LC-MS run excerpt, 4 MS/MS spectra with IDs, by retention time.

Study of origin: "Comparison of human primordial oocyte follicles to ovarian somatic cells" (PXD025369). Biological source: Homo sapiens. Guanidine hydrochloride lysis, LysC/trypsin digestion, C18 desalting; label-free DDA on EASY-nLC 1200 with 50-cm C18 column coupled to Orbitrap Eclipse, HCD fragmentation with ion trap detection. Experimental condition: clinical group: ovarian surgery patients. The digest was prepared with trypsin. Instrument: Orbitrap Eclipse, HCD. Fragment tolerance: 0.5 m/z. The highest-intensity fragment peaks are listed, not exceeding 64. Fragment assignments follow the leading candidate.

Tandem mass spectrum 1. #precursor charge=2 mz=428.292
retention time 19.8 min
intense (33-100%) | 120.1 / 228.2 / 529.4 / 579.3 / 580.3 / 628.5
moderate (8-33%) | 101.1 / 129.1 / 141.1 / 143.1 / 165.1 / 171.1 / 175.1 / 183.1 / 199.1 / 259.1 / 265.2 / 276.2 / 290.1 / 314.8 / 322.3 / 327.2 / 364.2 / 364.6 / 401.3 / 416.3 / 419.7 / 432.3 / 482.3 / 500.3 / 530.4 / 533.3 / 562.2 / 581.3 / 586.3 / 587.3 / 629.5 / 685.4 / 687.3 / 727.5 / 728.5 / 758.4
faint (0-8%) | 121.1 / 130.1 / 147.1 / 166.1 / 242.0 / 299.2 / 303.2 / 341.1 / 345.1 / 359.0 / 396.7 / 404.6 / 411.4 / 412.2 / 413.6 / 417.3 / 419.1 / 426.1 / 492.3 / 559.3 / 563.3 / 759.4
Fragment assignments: 147.1 is y1 | 303.2 is y2 | 416.3 is y3 | 529.4 is y4 | 628.5 is y5 | 314.8 is y5^2+ | 727.5 is y6 | 129.1 is b2 | 228.2 is b3 | 327.2 is b4 | 101.1 is a2 | 299.2 is a4 | 417.3 is y3 iso1 | 530.4 is y4 iso1 | 629.5 is y5 iso1 | 728.5 is y6 iso1
Call: GAVVILRK
Confidence: high, 90%
Alternative assignments: none in contention

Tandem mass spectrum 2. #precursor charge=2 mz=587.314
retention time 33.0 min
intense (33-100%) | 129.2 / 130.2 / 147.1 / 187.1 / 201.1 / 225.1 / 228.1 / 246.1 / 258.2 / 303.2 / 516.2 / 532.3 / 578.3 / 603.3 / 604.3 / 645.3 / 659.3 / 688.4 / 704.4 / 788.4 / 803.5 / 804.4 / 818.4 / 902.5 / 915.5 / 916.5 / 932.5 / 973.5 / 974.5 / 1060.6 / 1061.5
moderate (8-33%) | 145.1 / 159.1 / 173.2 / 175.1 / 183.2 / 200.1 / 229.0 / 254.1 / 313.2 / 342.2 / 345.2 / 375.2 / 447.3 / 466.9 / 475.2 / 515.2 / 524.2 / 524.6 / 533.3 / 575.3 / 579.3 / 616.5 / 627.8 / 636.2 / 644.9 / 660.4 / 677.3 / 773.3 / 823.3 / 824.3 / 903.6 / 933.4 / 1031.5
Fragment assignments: 175.1 is y1 | 345.2 is y3 | 659.3 is y6 | 788.4 is y7 | 902.5 is y8 | 973.5 is y9 | 1060.6 is y10 | 201.1 is b2 | 515.2 is b5 | 183.2 is b2-H2O | 254.1 is b3-H2O | 173.2 is a2 | 578.3 is p-H2O^2+ | 660.4 is y6 iso1 | 903.6 is y8 iso1 | 1061.5 is y10 iso1
Call: ISANENSLAVR
Confidence: high, 95%
Alternative assignments: none in contention

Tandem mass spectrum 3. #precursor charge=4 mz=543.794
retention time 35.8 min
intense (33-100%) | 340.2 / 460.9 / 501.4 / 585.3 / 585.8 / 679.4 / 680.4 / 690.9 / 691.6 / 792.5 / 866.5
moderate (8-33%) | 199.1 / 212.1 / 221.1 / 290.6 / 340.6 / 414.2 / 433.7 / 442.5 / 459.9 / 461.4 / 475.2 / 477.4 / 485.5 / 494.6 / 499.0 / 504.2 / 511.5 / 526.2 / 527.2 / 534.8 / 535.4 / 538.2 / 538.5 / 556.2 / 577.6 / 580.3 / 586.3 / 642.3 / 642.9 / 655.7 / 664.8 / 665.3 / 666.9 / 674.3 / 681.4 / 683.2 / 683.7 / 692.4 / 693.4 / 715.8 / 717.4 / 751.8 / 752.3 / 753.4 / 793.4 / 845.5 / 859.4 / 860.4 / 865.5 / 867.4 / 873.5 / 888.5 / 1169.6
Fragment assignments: 888.5 is y7 | 501.4 is y8^2+ | 1169.6 is y10 | 585.3 is y10^2+ | 642.3 is y11^2+ | 690.9 is y12^2+ | 460.9 is y12^3+ | 679.4 is b6 | 340.2 is b6^2+ | 792.5 is b7 | 680.4 is b6 iso1 | 793.4 is b7 iso1
Call: VPRNPDIPNPALAQREEQK
Confidence: high, 90%
Alternative assignments: none in contention

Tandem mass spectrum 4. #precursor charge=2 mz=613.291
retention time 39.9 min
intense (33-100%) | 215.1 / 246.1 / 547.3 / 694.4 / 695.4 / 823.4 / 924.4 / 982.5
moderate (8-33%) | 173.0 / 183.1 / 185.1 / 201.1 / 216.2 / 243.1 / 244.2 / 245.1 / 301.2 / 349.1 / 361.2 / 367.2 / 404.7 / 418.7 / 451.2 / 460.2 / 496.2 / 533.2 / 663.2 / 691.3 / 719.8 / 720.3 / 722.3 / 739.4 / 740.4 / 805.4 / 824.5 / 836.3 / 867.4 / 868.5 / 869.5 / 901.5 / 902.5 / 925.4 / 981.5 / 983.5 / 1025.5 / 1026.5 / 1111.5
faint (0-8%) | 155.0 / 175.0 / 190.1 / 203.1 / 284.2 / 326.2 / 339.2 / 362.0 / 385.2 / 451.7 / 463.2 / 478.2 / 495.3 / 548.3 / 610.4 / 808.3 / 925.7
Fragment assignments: 175.0 is y1 | 246.1 is y2 | 361.2 is y3 | 460.2 is y4 | 547.3 is y5 | 694.4 is y6 | 823.4 is y7 | 924.4 is y8 | 1025.5 is y9 | 201.1 is b2 | 805.4 is y7-H2O | 183.1 is b2-H2O | 284.2 is b3-H2O | 385.2 is b4-H2O | 173.0 is a2 | 548.3 is y5 iso1 | 695.4 is y6 iso1 | 824.5 is y7 iso1 | 925.4 is y8 iso1
Call: EATTEFSVDAR
Confidence: very high, 99%
Alternative assignments: none in contention